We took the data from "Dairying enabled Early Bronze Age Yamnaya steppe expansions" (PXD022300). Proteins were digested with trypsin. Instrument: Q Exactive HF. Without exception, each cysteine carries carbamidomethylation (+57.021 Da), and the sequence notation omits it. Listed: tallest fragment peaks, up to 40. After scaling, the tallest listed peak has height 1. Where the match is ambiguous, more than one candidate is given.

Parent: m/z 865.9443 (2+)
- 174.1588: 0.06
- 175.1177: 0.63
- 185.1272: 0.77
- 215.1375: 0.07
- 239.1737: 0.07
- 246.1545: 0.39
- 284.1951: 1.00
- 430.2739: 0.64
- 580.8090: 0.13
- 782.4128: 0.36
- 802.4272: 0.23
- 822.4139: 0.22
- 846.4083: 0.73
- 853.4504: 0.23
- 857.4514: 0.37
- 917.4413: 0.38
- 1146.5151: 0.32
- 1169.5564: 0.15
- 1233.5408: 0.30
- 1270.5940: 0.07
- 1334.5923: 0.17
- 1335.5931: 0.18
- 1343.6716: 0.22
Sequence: IAVLTSGGDAP(ox)GMN(deam)AAIR
Probability: 0.65
Alternatives: IAVLTSGGDAPGM(ox)N(deam)AAIR (confidence 0.35)
Positional isomers that this scan does not fully resolve.
Observed mass: 1729.874 Da
Ions assigned for the first candidate:
- 174.1588: 0.06 (none)
- 175.1177: 0.63 (y1)
- 185.1272: 0.77 (b2)
- 215.1375: 0.07 (internal-LT)
- 239.1737: 0.07 (none)
- 246.1545: 0.39 (none)
- 284.1951: 1.00 (b3)
- 430.2739: 0.64 (y4)
- 580.8090: 0.13 (none)
- 782.4128: 0.36 (none)
- 802.4272: 0.23 (none)
- 822.4139: 0.22 (none)
- 846.4083: 0.73 (y8)
- 853.4504: 0.23 (none)
- 857.4514: 0.37 (none)
- 917.4413: 0.38 (y9)
- 1146.5151: 0.32 (y12)
- 1169.5564: 0.15 (none)
- 1233.5408: 0.30 (y13)
- 1270.5940: 0.07 (none)
- 1334.5923: 0.17 (y14)
- 1335.5931: 0.18 (y14 M+1)
- 1343.6716: 0.22 (none)